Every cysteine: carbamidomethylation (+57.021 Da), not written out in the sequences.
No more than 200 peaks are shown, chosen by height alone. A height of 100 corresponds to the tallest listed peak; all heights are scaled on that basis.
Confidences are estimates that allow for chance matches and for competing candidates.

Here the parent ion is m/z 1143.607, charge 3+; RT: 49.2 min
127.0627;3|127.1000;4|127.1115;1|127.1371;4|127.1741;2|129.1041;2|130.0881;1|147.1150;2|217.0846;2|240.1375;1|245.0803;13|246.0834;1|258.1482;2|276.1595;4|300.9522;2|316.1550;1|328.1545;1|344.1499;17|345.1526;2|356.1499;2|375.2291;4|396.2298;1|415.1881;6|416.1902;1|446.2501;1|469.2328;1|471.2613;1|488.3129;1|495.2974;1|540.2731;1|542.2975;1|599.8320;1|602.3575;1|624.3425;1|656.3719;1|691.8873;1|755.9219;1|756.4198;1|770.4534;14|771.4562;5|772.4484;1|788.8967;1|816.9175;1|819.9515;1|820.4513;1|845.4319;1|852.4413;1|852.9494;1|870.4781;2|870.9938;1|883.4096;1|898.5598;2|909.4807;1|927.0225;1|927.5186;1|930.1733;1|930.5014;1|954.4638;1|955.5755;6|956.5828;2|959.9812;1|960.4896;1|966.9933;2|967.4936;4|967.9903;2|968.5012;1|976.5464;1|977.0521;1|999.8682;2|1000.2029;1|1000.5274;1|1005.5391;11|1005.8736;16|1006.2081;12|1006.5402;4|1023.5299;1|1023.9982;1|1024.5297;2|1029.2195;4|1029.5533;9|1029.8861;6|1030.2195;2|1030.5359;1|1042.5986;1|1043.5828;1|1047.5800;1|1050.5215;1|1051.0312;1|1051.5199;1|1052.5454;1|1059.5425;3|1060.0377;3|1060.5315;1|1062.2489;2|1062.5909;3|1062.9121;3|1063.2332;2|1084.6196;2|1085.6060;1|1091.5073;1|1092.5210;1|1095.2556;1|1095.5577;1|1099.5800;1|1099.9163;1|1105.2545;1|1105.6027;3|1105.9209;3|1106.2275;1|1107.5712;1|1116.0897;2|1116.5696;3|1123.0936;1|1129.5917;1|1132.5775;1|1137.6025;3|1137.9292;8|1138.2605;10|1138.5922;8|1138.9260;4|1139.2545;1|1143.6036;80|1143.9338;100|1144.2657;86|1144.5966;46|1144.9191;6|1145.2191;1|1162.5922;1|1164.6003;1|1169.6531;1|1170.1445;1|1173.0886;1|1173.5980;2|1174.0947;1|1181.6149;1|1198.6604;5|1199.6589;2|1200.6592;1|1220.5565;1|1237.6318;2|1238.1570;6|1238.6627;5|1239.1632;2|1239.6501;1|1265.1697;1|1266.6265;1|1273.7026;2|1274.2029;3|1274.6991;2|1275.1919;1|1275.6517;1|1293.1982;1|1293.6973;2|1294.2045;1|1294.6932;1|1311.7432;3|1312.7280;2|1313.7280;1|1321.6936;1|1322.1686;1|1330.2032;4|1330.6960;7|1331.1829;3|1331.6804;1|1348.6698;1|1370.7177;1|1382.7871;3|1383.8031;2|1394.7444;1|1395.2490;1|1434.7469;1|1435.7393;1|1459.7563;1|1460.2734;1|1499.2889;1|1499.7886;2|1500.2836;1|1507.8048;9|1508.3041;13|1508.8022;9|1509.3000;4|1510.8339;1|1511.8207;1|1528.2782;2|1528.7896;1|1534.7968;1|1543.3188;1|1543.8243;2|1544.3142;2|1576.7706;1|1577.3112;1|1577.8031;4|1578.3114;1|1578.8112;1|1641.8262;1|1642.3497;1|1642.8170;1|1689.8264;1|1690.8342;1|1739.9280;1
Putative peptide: DEVAPEELAHEKEVLTQQALNEGKPANIVEK - 0.99
Formula: C148H242N40O53
Share of listed intensity explained: 81%
Bonds covered: 27 of 30
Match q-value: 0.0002
Source protein: Elongation factor Ts (tsf, A0A1D2K631)
Organism: Brochothrix thermosphacta
Observed mass: 3427.799 Da
What each peak is:
- y1-H2O+, 129.1041
- y1-NH3+, 130.0881
- y1+, 147.1150
- a2+, 217.0846
- b2+, 245.0803
- b2+ isotope, 246.0834
- y2-H2O+, 258.1482
- y2+, 276.1595
- a3+, 316.1550
- b3+, 344.1499
- b3+ isotope, 345.1526
- internal-PEE, 356.1499
- y3+, 375.2291
- internal-PANI, 396.2298
- b4+, 415.1881
- b4+ isotope, 416.1902
- internal-PEEL, 469.2328
- internal-LTQQ, 471.2613
- y4+, 488.3129
- internal-PANIV, 495.2974
- internal-PEELA, 540.2731
- y11++, 599.8320
- y5+, 602.3575
- internal-PANIVE, 624.3425
- y12++, 656.3719
- y13++, 691.8873
- y14++, 755.9219
- y14++ isotope, 756.4198
- y7+, 770.4534
- y7+ isotope, 771.4562
- b14++, 788.8967
- y15++, 819.9515
- y15++ isotope, 820.4513
- b15++, 845.4319
- y16++, 870.4781
- b8+, 883.4096
- y8+, 898.5598
- y17++, 927.0225
- y17++ isotope, 927.5186
- b9+, 954.4638
- y9+, 955.5755
- y9+ isotope, 956.5828
- b17++, 959.9812
- b17++ isotope, 960.4896
- y18++, 976.5464
- y18++ isotope, 977.0521
- b18++, 1023.9982
- y28+++, 1029.2195
- y28+++ isotope, 1029.5533
- y28+++ 2nd isotope, 1029.8861
- y28+++ 3rd isotope, 1030.2195
- b19-H2O++, 1050.5215
- b19-H2O++ isotope, 1051.0312
- b19++, 1059.5425
- b19++ isotope, 1060.0377
- b19++ 2nd isotope, 1060.5315
- y29+++, 1062.2489
- y29+++ isotope, 1062.5909
- y10+, 1084.6196
- b10+, 1091.5073
- y30+++, 1105.2545
- b20-NH3++, 1107.5712
- b20++, 1116.0897
- precursor-H2O+++, 1137.6025
- precursor-NH3+++, 1137.9292
- precursor-NH3+++ isotope, 1138.2605
- precursor-NH3+++ 2nd isotope, 1138.5922
- precursor-NH3+++ 3rd isotope, 1138.9260
- precursor+++, 1143.6036
- precursor+++ isotope, 1143.9338
- precursor+++ 2nd isotope, 1144.2657
- precursor+++ 3rd isotope, 1144.5966
- b21-NH3++, 1164.6003
- y21++, 1169.6531
- y21++ isotope, 1170.1445
- b21++, 1173.0886
- b21++ isotope, 1173.5980
- b21++ 2nd isotope, 1174.0947
- y11-NH3+, 1181.6149
- y11+, 1198.6604
- y11+ isotope, 1199.6589
- y11+ 2nd isotope, 1200.6592
- b11+, 1220.5565
- b22++, 1237.6318
- y22++, 1238.1570
- y22++ isotope, 1238.6627
- y22++ 2nd isotope, 1239.1632
- y23-NH3++, 1265.1697
- y23++, 1273.7026
- y23++ isotope, 1274.2029
- y23++ 2nd isotope, 1274.6991
- y23++ 3rd isotope, 1275.1919
- y12+, 1311.7432
- b24++, 1330.2032
- b24++ isotope, 1330.6960
- b12+, 1348.6698
- y13+, 1382.7871
- y25++, 1394.7444
- y25++ isotope, 1395.2490
- y27-NH3++, 1499.2889
- y27-NH3++ isotope, 1499.7886
- y27-NH3++ 2nd isotope, 1500.2836
- y27++, 1507.8048
- y27++ isotope, 1508.3041
- y27++ 2nd isotope, 1508.8022
- y27++ 3rd isotope, 1509.3000
- y14+, 1510.8339
- y28-NH3++, 1534.7968
- y28++, 1543.3188
- y28++ isotope, 1543.8243
- y28++ 2nd isotope, 1544.3142
- b14+, 1576.7706
- b29++, 1577.3112
- b29++ isotope, 1577.8031
- b29++ 2nd isotope, 1578.3114
- b29++ 3rd isotope, 1578.8112
- b30++, 1641.8262
- b15+, 1689.8264
- b15+ isotope, 1690.8342
- y16+, 1739.9280

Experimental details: Sample conditions: material: bacterial cells; medium: meat simulation medium; time: exponential growth phase. The proteins were cleaved with trypsin. MS instrument: Q Exactive HF-X | fragmentation: HCD.